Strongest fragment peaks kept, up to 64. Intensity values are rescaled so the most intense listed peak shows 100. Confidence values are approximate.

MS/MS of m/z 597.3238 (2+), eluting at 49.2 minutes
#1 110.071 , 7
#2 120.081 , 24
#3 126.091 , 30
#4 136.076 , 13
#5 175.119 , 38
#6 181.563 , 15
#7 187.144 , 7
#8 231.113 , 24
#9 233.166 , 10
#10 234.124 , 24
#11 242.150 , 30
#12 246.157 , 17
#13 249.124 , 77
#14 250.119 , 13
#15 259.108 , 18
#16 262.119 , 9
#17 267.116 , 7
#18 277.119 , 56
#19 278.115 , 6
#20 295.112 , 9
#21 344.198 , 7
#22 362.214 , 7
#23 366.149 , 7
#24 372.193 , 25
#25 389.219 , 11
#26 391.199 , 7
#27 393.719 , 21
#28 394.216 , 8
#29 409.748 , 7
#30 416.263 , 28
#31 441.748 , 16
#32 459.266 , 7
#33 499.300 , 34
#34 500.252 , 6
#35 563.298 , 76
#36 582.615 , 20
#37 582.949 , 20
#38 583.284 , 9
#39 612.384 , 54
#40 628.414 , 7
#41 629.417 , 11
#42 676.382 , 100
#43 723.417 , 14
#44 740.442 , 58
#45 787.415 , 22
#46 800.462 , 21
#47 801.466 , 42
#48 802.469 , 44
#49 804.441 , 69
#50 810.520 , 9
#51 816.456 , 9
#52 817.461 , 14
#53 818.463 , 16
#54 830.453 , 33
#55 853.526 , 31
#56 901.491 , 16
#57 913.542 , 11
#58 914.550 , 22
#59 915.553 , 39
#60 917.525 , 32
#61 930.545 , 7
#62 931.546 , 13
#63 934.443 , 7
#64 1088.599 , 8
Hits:
1. EFLQIM[+15.9949]K[+42.0106]AR, 0.99
Mods: oxidation on M6 and acetylation on K7
Elemental formula: C53H88N14O15S
Monoisotopic mass: 1192.6274 Da
Precursor mass error: +4.7 ppm
Bond coverage: 7 of 8
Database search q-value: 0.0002
Taxon: Saccharomyces cerevisiae
Neutral mass: 1192.633 Da
Order not fixed by the main ion series: E1-F2
Peak assignments: imm F at 120.08 | imm K(ac)-NH3 at 126.09 | y1 at 175.12 | int(LQ) at 242.15 | y2 at 246.16 | a2 at 249.12 | b2-H2O at 259.11 | b2 at 277.12 | b3-H2O at 372.19 | int(FLQ) at 389.22 | y6-NH3++ at 394.22 | y3 at 416.26 | y7++ at 459.27 | y4-CH4SO at 499.30 | b4-H2O at 500.25 | y4 at 563.30 | y5-CH4SO at 612.38 | y5 at 676.38 | y6-CH4SO at 740.44 | y6-NH3 at 787.42 | y6 at 804.44 | y7-CH4SO at 853.53 | y7 at 917.53

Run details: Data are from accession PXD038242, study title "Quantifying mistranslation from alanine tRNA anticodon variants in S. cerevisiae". Derived from Saccharomyces cerevisiae. The study measures how much alanine is wrongly incorporated into yeast proteins when cells express one of 57 alanine tRNAs with altered anticodons. Each strain carries a single-copy plasmid with one tRNA variant under doxycycline induction, and the proteome is analysed by LC-MS/MS to detect substitutions of the codon-specified amino acid by alanine. The sample: material: cells; medium: medium lacking leucine and uracil. Proteolytic enzyme: trypsin. Instrument: Orbitrap Eclipse, HCD.